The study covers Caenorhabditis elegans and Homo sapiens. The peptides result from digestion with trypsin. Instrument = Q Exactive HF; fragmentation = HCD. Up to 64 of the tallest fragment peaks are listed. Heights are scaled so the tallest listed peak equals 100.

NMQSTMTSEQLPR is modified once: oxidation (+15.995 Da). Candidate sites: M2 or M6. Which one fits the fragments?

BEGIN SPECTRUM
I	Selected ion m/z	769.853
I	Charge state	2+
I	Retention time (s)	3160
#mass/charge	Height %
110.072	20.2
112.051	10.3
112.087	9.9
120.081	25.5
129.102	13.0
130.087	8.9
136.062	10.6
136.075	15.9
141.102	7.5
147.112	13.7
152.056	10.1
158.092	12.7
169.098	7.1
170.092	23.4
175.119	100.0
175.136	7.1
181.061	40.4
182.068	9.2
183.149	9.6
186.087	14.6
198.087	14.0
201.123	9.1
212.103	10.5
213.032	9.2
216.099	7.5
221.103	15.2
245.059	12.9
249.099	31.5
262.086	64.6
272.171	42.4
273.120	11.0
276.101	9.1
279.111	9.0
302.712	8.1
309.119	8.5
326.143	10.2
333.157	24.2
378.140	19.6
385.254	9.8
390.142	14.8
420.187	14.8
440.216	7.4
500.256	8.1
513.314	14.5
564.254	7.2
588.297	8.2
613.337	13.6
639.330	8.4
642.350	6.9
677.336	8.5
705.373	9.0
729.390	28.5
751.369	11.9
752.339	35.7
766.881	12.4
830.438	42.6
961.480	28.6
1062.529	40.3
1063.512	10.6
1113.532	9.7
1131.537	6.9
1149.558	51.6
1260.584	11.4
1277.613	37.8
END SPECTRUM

The ions b2 at 262.086, y9 at 1062.529 and y10 at 1149.558 fit M2 and not M6. Site = M2; peptide = NM(ox)QSTMTSEQLPR.

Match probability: 99%
Fragment ions: 175.119 [y1]; 272.171 [y2]; 385.254 [y3]; 513.314 [y4]; 642.350 [y5]; 729.390 [y6]; 830.438 [y7]; 961.480 [y8]; 1062.529 [y9]; 1149.558 [y10]; 1277.613 [y11]; 262.086 [b2]; 390.142 [b3]; 158.092 [y1-NH3]; 1131.537 [y10-H2O]; 1260.584 [y11-NH3]; 198.087 [b2-CH4SO]; 245.059 [b2-NH3]; 326.143 [b3-CH4SO]; 216.099 [QS internal]; 276.101 [M(ox)Q internal]; 112.087 [imm. R-NH3]